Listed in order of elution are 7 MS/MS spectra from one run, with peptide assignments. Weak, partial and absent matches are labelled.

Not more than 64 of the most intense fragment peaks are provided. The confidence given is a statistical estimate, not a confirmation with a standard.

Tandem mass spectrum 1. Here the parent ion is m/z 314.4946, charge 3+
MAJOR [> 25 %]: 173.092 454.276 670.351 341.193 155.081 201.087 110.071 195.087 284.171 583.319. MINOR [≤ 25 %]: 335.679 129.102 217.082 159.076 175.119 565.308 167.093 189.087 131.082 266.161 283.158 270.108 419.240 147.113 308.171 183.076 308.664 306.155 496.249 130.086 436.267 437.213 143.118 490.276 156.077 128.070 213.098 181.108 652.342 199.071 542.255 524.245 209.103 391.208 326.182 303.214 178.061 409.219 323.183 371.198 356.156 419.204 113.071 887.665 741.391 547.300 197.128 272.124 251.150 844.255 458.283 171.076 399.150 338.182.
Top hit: AEASQ[Deamidated]LGHK, probability 0.99
Formula: C39H64N12O15
Calculated mass: 940.4614 Da
Mass error: +0.6 ppm
Backbone bonds with an ion: 7 of 8
Protein match: Talin-1 (TLN1, Q9Y490)
Peak identities: 147.113 -> y1+; 284.171 -> y2+; 341.193 -> y3+; 454.276 -> y4+; 583.319 -> y5+; 670.351 -> y6+; 335.679 -> y6++; 741.391 -> y7+; 371.198 -> y7++; 201.087 -> b2+; 272.124 -> b3+; 129.102 -> y1-H2O+; 130.086 -> y1-NH3+; 266.161 -> y2-H2O+; 323.183 -> y3-H2O+; 436.267 -> y4-H2O+; 652.342 -> y6-H2O+; 183.076 -> b2-H2O+; 173.092 -> a2+; 131.082 -> AS-CO internal; 159.076 -> AS internal; 167.093 -> GH-CO internal; 189.087 -> SQ[Deamidated]-CO internal; 195.087 -> GH internal; 199.071 -> SQ[Deamidated]-H2O internal; 217.082 -> SQ[Deamidated] internal; 308.171 -> LGH internal; 437.213 -> Q[Deamidated]LGH internal; 110.071 -> imm. H

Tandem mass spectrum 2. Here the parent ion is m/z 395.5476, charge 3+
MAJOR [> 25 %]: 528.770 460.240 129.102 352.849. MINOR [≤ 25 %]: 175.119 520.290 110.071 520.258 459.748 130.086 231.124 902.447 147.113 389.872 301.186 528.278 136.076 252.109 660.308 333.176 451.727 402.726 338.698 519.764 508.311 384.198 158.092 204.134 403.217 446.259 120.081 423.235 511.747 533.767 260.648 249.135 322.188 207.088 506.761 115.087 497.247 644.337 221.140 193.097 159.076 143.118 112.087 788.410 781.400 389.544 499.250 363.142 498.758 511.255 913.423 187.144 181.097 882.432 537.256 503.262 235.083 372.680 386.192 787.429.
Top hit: KHN[Deamidated]QRPTFR, probability 0.55; else KHNQ[Deamidated]RPTFR, probability 0.45
Same sequence; the site is what is uncertain.
Protein match: Filamin-A (FLNA, P21333)
Peak identities (top candidate): 175.119 -> y1+; 322.188 -> y2+; 423.235 -> y3+; 520.290 -> y4+; 260.648 -> y4++; 338.698 -> y5++; 402.726 -> y6++; 460.240 -> y7++; 528.770 -> y8++; 352.849 -> y8+++; 333.176 -> b5++; 158.092 -> y1-NH3+; 503.262 -> y4-NH3+; 902.447 -> y7-NH3+; 451.727 -> y7-NH3++; 519.764 -> y8-H2O++; 520.258 -> y8-NH3++; 249.135 -> b2-NH3+; 497.247 -> b8-NH3++; 389.544 -> p-H2O+++; 389.872 -> p-NH3+++; 537.256 -> HN[Deamidated]QR internal; 110.071 -> imm. H; 112.087 -> imm. R-NH3; 120.081 -> imm. F

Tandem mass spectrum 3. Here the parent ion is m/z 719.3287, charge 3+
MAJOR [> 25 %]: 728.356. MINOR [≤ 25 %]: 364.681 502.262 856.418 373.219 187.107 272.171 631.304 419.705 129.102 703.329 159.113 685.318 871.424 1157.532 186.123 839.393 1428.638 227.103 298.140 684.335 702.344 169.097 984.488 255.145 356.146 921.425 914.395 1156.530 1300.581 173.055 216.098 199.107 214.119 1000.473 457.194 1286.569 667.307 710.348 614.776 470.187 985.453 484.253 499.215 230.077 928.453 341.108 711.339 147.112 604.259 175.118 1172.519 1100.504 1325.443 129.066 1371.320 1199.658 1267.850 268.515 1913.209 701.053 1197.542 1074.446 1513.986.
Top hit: VSQ[Deamidated]GSKDPAEGDGAQPEETPR, probability 0.99
Formula: C87H138N26O38
Calculated mass: 2154.9665 Da
Mass error: -1.0 ppm
Backbone bonds with an ion: 12 of 20
Protein match: Neutral alpha-glucosidase AB (GANAB, Q14697)
Peak identities: 175.118 -> y1+; 272.171 -> y2+; 373.219 -> y3+; 502.262 -> y4+; 631.304 -> y5+; 728.356 -> y6+; 364.681 -> y6++; 856.418 -> y7+; 984.488 -> y9+; 1156.530 -> y11+; 985.453 -> y19++; 187.107 -> b2+; 703.329 -> b7+; 871.424 -> b9+; 1000.473 -> b10+; 1172.519 -> b12+; 1300.581 -> b14+; 1428.638 -> b15+; 255.145 -> y2-NH3+; 484.253 -> y4-H2O+; 710.348 -> y6-H2O+; 711.339 -> y6-NH3+; 839.393 -> y7-NH3+; 419.705 -> y7-H2O++; 169.097 -> b2-H2O+; 298.140 -> b3-H2O+; 356.146 -> b4-NH3+; 685.318 -> b7-H2O+; 159.113 -> a2+; 129.066 -> GA internal; 173.055 -> GD internal; 199.107 -> TP internal; 227.103 -> PE internal; 230.077 -> GDG internal; 457.194 -> PEET internal; 470.187 -> PAEGD internal; 1157.532 -> y11+ M+1

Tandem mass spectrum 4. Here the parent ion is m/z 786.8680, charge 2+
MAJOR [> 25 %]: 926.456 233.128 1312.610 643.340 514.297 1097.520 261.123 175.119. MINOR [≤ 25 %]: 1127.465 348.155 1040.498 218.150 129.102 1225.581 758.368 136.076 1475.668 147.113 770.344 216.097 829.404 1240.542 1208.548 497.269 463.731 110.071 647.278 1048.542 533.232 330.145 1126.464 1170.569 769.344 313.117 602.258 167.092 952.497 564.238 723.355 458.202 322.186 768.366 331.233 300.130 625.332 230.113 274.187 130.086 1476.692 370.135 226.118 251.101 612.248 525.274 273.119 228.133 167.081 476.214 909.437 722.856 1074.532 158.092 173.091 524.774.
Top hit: PYSQGNPADEPLER, probability 0.99
Formula: C67H101N19O25
Calculated mass: 1571.7216 Da
Mass error: -0.1 ppm
Backbone bonds with an ion: 11 of 13
Protein match: cGMP-inhibited 3',5'-cyclic phosphodiesterase 3A (PDE3A, Q14432)
Peak identities: 175.119 -> y1+; 514.297 -> y4+; 643.340 -> y5+; 758.368 -> y6+; 829.404 -> y7+; 926.456 -> y8+; 463.731 -> y8++; 1040.498 -> y9+; 1097.520 -> y10+; 1225.581 -> y11+; 1312.610 -> y12+; 1475.668 -> y13+; 261.123 -> b2+; 348.155 -> b3+; 476.214 -> b4+; 533.232 -> b5+; 647.278 -> b6+; 158.092 -> y1-NH3+; 497.269 -> y4-NH3+; 625.332 -> y5-H2O+; 909.437 -> y8-NH3+; 1208.548 -> y11-NH3+; 330.145 -> b3-H2O+; 458.202 -> b4-H2O+; 233.128 -> a2+; 216.097 -> SQ internal; 251.101 -> YS internal; 273.119 -> SQG internal; 300.130 -> QGN internal; 136.076 -> imm. Y

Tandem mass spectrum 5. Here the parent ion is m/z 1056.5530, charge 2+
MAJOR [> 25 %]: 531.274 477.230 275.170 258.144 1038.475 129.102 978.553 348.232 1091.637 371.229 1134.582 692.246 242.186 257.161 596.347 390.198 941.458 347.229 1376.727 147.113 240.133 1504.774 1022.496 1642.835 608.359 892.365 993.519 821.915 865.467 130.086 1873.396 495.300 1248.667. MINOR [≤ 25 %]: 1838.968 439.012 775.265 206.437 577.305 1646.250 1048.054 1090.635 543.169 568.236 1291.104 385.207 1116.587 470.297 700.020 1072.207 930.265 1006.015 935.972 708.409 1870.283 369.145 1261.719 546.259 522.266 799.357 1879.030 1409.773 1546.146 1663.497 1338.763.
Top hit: LKEVHEQLLSTEQVSDQK at M+1, probability 0.90
Formula: C90H151N25O33
Calculated mass: 2110.0906 Da
Backbone bonds with an ion: 8 of 17
Protein match: Multimerin-1 (MMRN1, Q13201)
Peak identities: 147.113 -> y1+; 275.170 -> y2+; 390.198 -> y3+; 477.230 -> y4+; 242.186 -> b2+; 371.229 -> b3+; 470.297 -> b4+; 1090.635 -> b9+; 129.102 -> y1-H2O+; 130.086 -> y1-NH3+; 257.161 -> y2-H2O+; 258.144 -> y2-NH3+; 1091.637 -> b9+ M+1

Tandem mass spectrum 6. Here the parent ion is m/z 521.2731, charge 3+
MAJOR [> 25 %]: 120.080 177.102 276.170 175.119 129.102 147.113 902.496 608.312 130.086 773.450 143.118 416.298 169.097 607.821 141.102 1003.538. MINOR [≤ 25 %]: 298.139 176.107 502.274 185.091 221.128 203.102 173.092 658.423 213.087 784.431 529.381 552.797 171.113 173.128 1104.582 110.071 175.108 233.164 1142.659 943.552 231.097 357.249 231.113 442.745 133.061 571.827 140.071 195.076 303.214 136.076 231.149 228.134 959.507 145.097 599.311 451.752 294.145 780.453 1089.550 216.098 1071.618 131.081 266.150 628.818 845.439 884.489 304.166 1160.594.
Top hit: ETVQTTEDQ[Deamidated]ILKR, probability 0.99
Formula: C65H112N18O26
Calculated mass: 1560.7995 Da
Mass error: -1.3 ppm
Backbone bonds with an ion: 10 of 12
Protein match: Vinculin (VCL, P18206)
Peak identities: 175.119 -> y1+; 303.214 -> y2+; 416.298 -> y3+; 529.381 -> y4+; 658.423 -> y5+; 773.450 -> y6+; 902.496 -> y7+; 451.752 -> y7++; 1003.538 -> y8+; 502.274 -> y8++; 1104.582 -> y9+; 552.797 -> y9++; 231.097 -> b2+; 884.489 -> y7-H2O+; 442.745 -> y7-H2O++; 607.821 -> y10-H2O++; 608.312 -> y10-NH3++; 213.087 -> b2-H2O+; 203.102 -> a2+

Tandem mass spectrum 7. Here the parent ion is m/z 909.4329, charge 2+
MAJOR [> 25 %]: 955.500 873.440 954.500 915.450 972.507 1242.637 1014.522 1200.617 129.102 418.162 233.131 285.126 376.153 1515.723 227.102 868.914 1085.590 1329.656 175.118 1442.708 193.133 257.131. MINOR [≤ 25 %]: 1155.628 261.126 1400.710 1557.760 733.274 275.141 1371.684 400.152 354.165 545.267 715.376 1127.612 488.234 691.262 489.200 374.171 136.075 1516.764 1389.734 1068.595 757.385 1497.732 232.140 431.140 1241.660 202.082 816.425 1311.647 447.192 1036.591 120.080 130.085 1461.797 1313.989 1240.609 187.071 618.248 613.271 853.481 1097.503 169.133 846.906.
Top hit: [Acetyl]-M[Oxidation]LDAEDIVGTARPDEK, probability 0.99
Formula: C75H124N20O30S
Calculated mass: 1816.8513 Da
Mass error: -0.0 ppm
Backbone bonds with an ion: 10 of 15
Protein match: Alpha-actinin-1 (ACTN1, P12814)
Peak identities: 488.234 -> y4+; 715.376 -> y6+; 816.425 -> y7+; 873.440 -> y8+; 972.507 -> y9+; 1085.590 -> y10+; 1200.617 -> y11+; 1329.656 -> y12+; 1400.710 -> y13+; 1515.723 -> y14+; 418.162 -> b3+; 489.200 -> b4+; 618.248 -> b5+; 733.274 -> b6+; 129.102 -> y1-H2O+; 130.085 -> y1-NH3+; 954.500 -> y9-H2O+; 1311.647 -> y12-H2O+; 1497.732 -> y14-H2O+; 285.126 -> b2-H2O+; 354.165 -> b3-CH4SO+; 400.152 -> b3-H2O+; 275.141 -> a2+; 187.071 -> DA internal; 431.140 -> DAED internal; 955.500 -> y9-H2O+ M+1

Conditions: Sample origin: Homo sapiens. Conditions of this sample: clinical group: histologically normal; time: adult; material: platelets; extract: SDS-PAGE gel protein fractionation; method: gel fractionation, LTQ Orbitrap Elite; fraction: 05. The enzyme used for digestion was trypsin. MS/MS fragmentation: HCD.